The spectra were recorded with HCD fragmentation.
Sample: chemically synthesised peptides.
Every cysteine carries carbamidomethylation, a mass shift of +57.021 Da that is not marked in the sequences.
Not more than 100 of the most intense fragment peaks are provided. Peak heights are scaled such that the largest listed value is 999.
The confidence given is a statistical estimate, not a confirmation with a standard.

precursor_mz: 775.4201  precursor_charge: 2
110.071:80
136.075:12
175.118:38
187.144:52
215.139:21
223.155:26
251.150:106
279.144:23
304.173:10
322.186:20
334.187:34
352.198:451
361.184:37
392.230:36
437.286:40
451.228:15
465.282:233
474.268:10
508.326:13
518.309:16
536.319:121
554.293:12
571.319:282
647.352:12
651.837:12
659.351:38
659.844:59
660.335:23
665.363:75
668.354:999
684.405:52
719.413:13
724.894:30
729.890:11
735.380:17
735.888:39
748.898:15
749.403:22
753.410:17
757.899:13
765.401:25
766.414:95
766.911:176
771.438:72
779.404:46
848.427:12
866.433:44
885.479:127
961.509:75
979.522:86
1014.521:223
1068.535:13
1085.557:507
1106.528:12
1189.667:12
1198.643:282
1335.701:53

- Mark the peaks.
  175.118 = y1, 361.184 = y3, 474.268 = y4, 571.319 = y5, 684.405 = y6, 771.438 = y7, 885.479 = y8, 1014.521 = y9, 1085.557 = y10, 1198.643 = y11, 1335.701 = y12, 668.354 = y12 2+, 724.894 = y13 2+, 215.139 = b2, 352.198 = b3, 465.282 = b4, 536.319 = b5, 665.363 = b6, 779.404 = b7, 866.433 = b8, 979.522 = b9, 1189.667 = b11, 554.293 = y5-NH3, 1068.535 = y10-NH3, 659.351 = y12-H2O 2+, 659.844 = y12-NH3 2+, 334.187 = b3-H2O, 518.309 = b5-H2O, 647.352 = b6-H2O, 848.427 = b8-H2O, 961.509 = b9-H2O, 187.144 = a2, 437.286 = a4, 508.326 = a5, 766.414 = prec-H2O 2+, 766.911 = prec-NH3 2+, 223.155 = int(IH-CO), 251.150 = int(IH), 322.186 = int(HLA), 451.228 = int(HLAE), 110.071 = imm H

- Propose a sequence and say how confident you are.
  1. TIHLAENSLPLGER [0.99]

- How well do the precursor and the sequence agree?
  The mass error is -0.2 ppm, as the calculated m/z is 775.4203.

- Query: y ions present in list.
  y1, y3, y4, y5, y6, y7, y8, y9, y10, y11, y12 and y13.

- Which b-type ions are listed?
  b2, b3, b4, b5, b6, b7, b8, b9 and b11.

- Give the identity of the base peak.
  It is y12 2+ at m/z 668.354: the last 12 residues (HLAENSLPLGER), charge 2+.